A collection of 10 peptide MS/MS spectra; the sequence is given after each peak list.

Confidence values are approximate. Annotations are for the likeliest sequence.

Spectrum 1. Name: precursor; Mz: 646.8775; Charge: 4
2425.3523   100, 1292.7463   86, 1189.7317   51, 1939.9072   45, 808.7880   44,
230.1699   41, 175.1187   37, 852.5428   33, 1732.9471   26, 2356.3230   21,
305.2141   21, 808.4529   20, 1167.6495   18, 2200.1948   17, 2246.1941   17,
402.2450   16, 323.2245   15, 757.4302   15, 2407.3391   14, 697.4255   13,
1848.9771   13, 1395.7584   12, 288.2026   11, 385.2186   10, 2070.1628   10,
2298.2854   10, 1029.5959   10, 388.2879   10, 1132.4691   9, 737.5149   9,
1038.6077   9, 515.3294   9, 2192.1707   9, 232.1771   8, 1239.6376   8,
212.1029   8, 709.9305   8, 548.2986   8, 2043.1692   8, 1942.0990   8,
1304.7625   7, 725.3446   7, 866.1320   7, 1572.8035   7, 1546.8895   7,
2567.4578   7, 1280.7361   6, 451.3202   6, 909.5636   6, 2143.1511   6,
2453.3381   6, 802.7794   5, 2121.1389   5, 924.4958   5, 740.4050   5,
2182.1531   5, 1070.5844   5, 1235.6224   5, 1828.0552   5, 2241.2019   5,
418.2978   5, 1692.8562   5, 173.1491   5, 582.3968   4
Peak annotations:
ion	m/z
y1	175.1187
y2	288.2026
tag ion	305.2141
y3-NH3	385.2186
y3	402.2450
y4	515.3294
b1	737.5149
y6-NH3	740.4050
y6	757.4302
b2	852.5428
b3	909.5636
y13²⁺	924.4958
b4	1038.6077
b5	1167.6495
y7	1189.7317
b6	1280.7361
p²⁺	1292.7463
y8	1304.7625
b7	1395.7584
y10	1546.8895
y12	1732.9471
b8	1828.0552
b9	1942.0990
b10	2070.1628
Interpretation: (tmtpro)-K(tmtpro)DGEEIDK(tmtpro)NQINIR
ID confidence: 0.99

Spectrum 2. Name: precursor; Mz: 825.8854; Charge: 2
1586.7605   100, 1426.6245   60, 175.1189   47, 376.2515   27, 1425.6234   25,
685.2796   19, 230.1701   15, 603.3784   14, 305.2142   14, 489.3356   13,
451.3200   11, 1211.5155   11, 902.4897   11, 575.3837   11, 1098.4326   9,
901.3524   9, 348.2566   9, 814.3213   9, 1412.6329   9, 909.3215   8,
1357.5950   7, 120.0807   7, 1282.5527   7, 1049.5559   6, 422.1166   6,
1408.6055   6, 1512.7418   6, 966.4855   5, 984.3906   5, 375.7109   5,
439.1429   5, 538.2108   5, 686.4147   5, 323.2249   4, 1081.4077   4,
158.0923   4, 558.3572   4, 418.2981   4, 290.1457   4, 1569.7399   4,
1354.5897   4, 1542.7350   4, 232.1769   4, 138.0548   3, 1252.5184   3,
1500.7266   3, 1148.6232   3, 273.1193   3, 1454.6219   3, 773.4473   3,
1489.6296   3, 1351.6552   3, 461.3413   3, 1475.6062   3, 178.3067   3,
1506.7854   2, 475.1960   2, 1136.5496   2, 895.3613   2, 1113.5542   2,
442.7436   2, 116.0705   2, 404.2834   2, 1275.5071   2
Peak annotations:
ion	m/z
imm(F)	120.0807
y1-NH3	158.0923
y1	175.1189
y2-NH3	273.1193
y2	290.1457
tag ion	305.2142
a1	348.2566
b1	376.2515
y3-NH3	422.1166
y3	439.1429
a2	461.3413
b2	489.3356
y4	538.2108
a3	575.3837
b3	603.3784
y5	685.2796
b4-CH4SO	686.4147
b5-CH4SO	773.4473
y6	814.3213
y7	901.3524
b6-CH4SO	902.4897
b6	966.4855
y8-CH4SO	984.3906
b7-CH4SO	1049.5559
y9-CH4SO	1098.4326
b7	1113.5542
b8-CH4SO	1148.6232
y10-CH4SO	1211.5155
y10	1275.5071
Interpretation: [+304.2071]-ALNM[+15.9949]SEFVC[+45.9877]DR
ID confidence: 0.90

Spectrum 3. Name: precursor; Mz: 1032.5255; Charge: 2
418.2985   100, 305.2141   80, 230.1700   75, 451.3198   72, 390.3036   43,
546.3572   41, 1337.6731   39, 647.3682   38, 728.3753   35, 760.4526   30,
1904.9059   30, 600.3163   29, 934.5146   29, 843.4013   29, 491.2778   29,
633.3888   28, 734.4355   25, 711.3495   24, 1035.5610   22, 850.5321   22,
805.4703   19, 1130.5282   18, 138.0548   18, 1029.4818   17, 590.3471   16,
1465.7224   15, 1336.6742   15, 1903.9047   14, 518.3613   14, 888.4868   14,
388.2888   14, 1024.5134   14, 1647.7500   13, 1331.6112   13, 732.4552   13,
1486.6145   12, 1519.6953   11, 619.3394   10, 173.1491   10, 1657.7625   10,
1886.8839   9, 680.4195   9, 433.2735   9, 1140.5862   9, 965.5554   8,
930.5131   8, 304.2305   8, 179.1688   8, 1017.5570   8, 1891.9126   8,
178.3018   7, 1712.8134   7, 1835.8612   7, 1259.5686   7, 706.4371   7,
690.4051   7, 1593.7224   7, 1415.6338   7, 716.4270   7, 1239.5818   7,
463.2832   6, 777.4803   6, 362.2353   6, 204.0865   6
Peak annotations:
ion	m/z
tag ion	305.2141
a1	390.3036
b1	418.2985
y1	451.3198
a2	518.3613
b2	546.3572
y2	600.3163
b3	633.3888
a4	706.4371
y3-NH3	711.3495
b4-H2O	716.4270
y3	728.3753
b4	734.4355
a5	777.4803
b5	805.4703
y4	843.4013
b6	934.5146
b7-H2O	1017.5570
y5	1029.4818
b7	1035.5610
y6	1130.5282
y7	1259.5686
b9	1336.6742
Interpretation: [+304.2071]-LQSTAETWDQC[+45.9877]K[+304.2071]
ID confidence: 0.90

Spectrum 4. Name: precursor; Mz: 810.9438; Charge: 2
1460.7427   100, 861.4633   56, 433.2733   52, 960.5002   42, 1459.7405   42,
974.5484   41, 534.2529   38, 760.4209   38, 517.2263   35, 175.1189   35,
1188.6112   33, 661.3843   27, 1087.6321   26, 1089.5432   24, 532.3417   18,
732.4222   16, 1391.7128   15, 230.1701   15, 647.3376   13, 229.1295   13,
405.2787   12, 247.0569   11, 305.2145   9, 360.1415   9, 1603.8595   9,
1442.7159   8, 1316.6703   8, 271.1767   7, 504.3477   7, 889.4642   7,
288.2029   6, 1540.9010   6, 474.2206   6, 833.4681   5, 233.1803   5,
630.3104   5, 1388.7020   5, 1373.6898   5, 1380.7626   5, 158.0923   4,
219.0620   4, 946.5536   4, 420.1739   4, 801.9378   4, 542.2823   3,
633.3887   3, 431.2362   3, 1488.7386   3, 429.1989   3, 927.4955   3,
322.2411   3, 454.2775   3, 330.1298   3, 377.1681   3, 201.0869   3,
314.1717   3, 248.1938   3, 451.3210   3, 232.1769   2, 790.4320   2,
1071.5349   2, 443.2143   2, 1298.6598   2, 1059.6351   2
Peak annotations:
ion	m/z
y1-NH3	158.0923
y1	175.1189
int EA	201.0869
int PC[+45.9877]-CO	219.0620
int PC[+45.9877]	247.0569
y2-NH3	271.1767
y2	288.2029
tag ion	305.2145
int AEL	314.1717
int EAE	330.1298
int LPC[+45.9877]	360.1415
a1	405.2787
y3-NH3	420.1739
int VEAE	429.1989
b1	433.2733
int EAEL	443.2143
a2	504.3477
y4-NH3	517.2263
b2	532.3417
y4	534.2529
y5-NH3	630.3104
a3	633.3887
y5	647.3376
b3	661.3843
b4	732.4222
y6	760.4209
p-H2O²⁺	801.9378
a5	833.4681
b5	861.4633
y7	889.4642
a6	946.5536
y8	960.5002
b6	974.5484
a7	1059.6351
y9-H2O	1071.5349
b7	1087.6321
y9	1089.5432
y10	1188.6112
Interpretation: [+304.2071]-QVEAELLPC[+45.9877]LR
ID confidence: 0.90

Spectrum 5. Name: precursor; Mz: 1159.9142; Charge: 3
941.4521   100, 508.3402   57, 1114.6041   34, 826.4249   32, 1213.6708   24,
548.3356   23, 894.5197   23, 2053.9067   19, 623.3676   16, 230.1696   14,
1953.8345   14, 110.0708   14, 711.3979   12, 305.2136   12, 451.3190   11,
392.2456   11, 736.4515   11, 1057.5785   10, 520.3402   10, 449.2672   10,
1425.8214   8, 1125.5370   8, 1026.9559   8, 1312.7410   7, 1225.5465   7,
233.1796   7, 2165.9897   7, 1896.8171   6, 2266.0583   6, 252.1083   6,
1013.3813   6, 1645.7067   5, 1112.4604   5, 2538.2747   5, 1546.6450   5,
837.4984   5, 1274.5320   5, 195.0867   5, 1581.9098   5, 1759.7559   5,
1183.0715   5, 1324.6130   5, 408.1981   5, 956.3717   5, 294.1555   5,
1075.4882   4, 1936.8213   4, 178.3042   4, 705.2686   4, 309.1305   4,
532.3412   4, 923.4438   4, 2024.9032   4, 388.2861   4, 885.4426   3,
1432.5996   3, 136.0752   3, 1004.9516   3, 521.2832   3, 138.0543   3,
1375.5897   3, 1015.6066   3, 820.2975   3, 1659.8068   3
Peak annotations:
ion	m/z
imm(H)	110.0708
imm(Y)	136.0752
int HG	195.0867
int NH	252.1083
int HGV	294.1555
tag ion	305.2136
int NHG	309.1305
b1	392.2456
int VNHG	408.1981
b2	449.2672
y1	451.3190
y2	508.3402
a3	520.3402
b3	548.3356
y3	623.3676
b4	711.3979
y4	736.4515
b5	826.4249
y5	837.4984
y6	894.5197
b6-H2O	923.4438
b6	941.4521
b17²⁺	1026.9559
y7	1057.5785
y8	1114.6041
b8	1125.5370
y9	1213.6708
b9	1274.5320
y10	1312.7410
b10	1375.5897
y11	1425.8214
b11	1432.5996
b12	1546.6450
y13	1581.9098
b13	1645.7067
b14	1759.7559
b15	1896.8171
b16-NH3	1936.8213
b16	1953.8345
b18	2165.9897
Interpretation: [+304.2071]-SGVYDDPSC[+45.9877]TGNVNHGVLVVGYGTLDGK[+304.2071]
ID confidence: 0.90

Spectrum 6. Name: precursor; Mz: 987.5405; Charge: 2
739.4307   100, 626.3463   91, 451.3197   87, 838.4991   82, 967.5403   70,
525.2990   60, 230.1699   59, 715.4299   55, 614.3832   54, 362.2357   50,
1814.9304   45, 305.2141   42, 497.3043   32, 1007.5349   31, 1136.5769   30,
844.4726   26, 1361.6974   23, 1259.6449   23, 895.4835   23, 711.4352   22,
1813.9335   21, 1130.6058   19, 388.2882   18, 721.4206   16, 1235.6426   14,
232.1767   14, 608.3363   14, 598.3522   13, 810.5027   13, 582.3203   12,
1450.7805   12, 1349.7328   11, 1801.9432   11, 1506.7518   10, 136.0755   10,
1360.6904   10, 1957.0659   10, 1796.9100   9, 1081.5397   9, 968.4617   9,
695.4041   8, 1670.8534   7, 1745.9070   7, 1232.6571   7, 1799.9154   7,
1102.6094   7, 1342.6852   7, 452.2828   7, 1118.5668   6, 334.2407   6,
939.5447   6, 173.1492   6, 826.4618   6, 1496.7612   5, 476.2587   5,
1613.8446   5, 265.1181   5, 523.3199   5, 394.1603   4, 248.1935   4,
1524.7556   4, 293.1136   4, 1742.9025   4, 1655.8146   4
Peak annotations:
ion	m/z
imm(Y)	136.0755
int YT	265.1181
int EY	293.1136
tag ion	305.2141
a1	334.2407
b1	362.2357
int YET	394.1603
y1	451.3197
a2	497.3043
b2	525.2990
a3	598.3522
b3-H2O	608.3363
y2	614.3832
b3	626.3463
a4	711.4352
y3	715.4299
b4-H2O	721.4206
b4	739.4307
a5	810.5027
y4-H2O	826.4618
b5	838.4991
y4	844.4726
a6	939.5447
b6	967.5403
y5	1007.5349
a7	1102.6094
y6-H2O	1118.5668
b7	1130.6058
y6	1136.5769
y7	1235.6426
b8	1259.6449
b9-H2O	1342.6852
b9	1360.6904
Interpretation: (tmtpro)-GYTLVEYETYK(tmtpro)
ID confidence: 0.99

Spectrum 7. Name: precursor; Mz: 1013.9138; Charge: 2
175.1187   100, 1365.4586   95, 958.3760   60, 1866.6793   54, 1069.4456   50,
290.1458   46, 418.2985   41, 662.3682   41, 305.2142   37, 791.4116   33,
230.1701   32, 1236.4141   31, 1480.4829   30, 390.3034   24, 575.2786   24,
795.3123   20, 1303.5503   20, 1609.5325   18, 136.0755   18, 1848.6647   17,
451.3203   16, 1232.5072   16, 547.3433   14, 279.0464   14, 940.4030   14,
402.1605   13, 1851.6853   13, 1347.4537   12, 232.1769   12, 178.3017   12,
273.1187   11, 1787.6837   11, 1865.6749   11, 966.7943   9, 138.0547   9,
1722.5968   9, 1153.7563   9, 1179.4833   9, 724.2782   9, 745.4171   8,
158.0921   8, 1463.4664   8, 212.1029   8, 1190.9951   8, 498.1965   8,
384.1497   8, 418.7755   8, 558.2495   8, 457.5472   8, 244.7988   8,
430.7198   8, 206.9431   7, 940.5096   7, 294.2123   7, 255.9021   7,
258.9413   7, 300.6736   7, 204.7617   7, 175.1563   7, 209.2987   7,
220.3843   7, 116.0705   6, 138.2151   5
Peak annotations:
ion	m/z
imm(Y)	136.0755
y1-NH3	158.0921
y1	175.1187
y2-NH3	273.1187
int EC[+45.9877]	279.0464
y2	290.1458
tag ion	305.2142
a1	390.3034
y3-NH3	402.1605
b1	418.2985
b2	547.3433
y5-NH3	558.2495
y5	575.2786
b3	662.3682
y6	724.2782
b4	791.4116
y7	795.3123
b5	940.4030
y8	958.3760
b6	1069.4456
b7	1232.5072
y10	1236.4141
b8	1303.5503
y11-H2O	1347.4537
y11	1365.4586
y12-NH3	1463.4664
y12	1480.4829
y13	1609.5325
Interpretation: [+304.2071]-LEDEC[+45.9877]EYAC[+45.9877]GVEDR
ID confidence: 0.90

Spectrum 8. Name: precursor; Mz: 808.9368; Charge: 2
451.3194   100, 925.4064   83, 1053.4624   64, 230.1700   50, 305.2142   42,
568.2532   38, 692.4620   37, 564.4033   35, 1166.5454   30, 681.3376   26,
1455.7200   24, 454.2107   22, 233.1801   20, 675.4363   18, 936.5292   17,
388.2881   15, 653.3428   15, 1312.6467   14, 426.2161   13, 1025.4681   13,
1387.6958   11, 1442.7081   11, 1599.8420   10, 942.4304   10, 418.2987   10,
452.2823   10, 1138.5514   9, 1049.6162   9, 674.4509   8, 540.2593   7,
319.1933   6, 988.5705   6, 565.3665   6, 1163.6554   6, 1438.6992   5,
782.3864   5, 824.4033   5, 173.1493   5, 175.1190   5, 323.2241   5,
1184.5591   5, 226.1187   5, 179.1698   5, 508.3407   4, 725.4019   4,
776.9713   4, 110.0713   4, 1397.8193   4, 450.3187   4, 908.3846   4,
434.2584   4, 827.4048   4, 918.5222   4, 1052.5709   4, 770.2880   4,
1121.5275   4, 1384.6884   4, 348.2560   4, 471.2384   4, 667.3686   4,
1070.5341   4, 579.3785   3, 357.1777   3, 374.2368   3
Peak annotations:
ion	m/z
tag ion	305.2142
int NLE	357.1777
a1	426.2161
y1	451.3194
b1	454.2107
a2	540.2593
y2	564.4033
b2	568.2532
a3	653.3428
y3-H2O	674.4509
y3-NH3	675.4363
b3	681.3376
y3	692.4620
b5-NH3	908.3846
y5-H2O	918.5222
b5	925.4064
y5	936.5292
a6	1025.4681
y6	1049.6162
b6	1053.4624
a7	1138.5514
y7	1163.6554
b7	1166.5454
Interpretation: [+304.2071]-C[+45.9877]NLEDQIK[+304.2071]
ID confidence: 0.90

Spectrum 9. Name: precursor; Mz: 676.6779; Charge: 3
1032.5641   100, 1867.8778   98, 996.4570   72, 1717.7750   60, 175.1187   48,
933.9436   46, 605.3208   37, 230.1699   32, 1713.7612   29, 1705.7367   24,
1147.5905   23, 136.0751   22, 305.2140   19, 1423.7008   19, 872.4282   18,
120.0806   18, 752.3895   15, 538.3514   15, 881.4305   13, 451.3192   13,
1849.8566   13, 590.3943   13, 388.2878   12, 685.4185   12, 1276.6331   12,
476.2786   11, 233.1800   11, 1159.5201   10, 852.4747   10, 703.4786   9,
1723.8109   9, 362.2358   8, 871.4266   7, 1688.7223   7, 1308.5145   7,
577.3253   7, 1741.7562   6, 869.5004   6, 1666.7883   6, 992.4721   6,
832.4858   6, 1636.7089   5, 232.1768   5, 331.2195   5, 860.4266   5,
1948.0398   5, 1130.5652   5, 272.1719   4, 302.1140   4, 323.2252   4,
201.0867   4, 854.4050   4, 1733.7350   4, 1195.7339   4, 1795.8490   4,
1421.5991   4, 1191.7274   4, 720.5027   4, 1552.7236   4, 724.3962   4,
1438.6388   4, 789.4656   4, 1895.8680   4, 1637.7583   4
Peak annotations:
ion	m/z
imm(F)	120.0806
imm(Y)	136.0751
y1	175.1187
tag ion	305.2140
b1	362.2358
b2	476.2786
a3	577.3253
y2-NH3	590.3943
b3	605.3208
y3-NH3	703.4786
y3	720.5027
a4	724.3962
b4	752.3895
y4-NH3	852.4747
y4	869.5004
b5	881.4305
b6	996.4570
y5	1032.5641
y6-NH3	1130.5652
y6	1147.5905
b7	1159.5201
y7	1276.6331
b8	1308.5145
b9	1421.5991
y8	1423.7008
y10	1666.7883
Interpretation: [+304.2071]-GNEFEDYC[+45.9877]LK[+304.2071]R
ID confidence: 0.90

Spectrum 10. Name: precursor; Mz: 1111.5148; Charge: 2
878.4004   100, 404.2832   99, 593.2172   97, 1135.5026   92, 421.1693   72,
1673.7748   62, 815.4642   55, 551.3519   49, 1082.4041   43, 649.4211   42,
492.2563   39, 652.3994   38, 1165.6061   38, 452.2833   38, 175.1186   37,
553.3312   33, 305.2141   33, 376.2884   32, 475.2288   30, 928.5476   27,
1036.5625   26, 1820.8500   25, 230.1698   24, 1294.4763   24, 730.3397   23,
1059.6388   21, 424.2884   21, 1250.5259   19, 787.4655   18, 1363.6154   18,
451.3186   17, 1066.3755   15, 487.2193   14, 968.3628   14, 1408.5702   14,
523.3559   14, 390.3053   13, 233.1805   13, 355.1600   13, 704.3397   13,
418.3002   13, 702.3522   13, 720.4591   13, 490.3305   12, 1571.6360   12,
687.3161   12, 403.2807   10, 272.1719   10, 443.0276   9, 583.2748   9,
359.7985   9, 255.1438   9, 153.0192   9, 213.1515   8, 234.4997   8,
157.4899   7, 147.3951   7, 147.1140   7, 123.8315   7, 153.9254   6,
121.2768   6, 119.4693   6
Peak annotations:
ion	m/z
y1	175.1186
y2-NH3	255.1438
y2	272.1719
tag ion	305.2141
y3	421.1693
a1	424.2884
b1	452.2833
b2	553.3312
y5	593.2172
b3	652.3994
a4	787.4655
b4	815.4642
b5	928.5476
y8	968.3628
y9	1082.4041
y11	1294.4763
Interpretation: [+304.2071]-FTVYIPDNYPDGDC[+45.9877]PR
ID confidence: 0.90

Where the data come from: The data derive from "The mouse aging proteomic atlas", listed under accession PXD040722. In terms of species, the sample is from Mus musculus. Protease: trypsin. MS/MS acquired on Orbitrap Fusion Lumos.